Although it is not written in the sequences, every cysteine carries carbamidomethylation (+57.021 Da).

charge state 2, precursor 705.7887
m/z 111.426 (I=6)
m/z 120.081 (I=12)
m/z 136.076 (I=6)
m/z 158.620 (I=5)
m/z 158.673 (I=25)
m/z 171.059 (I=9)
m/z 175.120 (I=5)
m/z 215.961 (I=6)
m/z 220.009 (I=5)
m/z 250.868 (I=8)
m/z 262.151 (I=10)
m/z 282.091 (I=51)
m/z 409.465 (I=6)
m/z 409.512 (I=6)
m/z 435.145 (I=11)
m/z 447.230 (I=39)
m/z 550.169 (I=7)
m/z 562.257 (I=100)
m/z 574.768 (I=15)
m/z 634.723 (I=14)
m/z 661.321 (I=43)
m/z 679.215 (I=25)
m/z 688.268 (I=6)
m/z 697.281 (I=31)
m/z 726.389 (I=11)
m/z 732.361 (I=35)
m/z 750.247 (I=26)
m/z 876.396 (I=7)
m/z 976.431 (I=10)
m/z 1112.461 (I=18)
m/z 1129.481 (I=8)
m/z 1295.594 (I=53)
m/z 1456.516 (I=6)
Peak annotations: 175.12: y1+, 661.32: y5+, 732.36: y6+, 679.22: b6+, 750.25: b7+, 171.06: b2-H2O+, 697.28: parent-NH3++
First choice: MGDEMDAM[Oxidation]IPER - high
Modifications: oxidation on M8
Mass error: +0.2 ppm
Bond coverage: 3 of 11
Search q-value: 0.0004
Source protein: Nuclear pore complex protein Nup214 (NUP214, P35658)
Precursor neutral mass: 1409.563 Da
Stretches of unproven order: M1-D6, M8-E11

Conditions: The sample analysed here came from Homo sapiens. The sample: strain: HCT116; material: cells; treatment: DSP crosslinking; extract: immunoprecipitation, on-bead tryptic digest. Peptides were generated by digestion with trypsin. Instrument | Q Exactive Plus. Charge deconvolution was applied to those fragments whose charge was readable.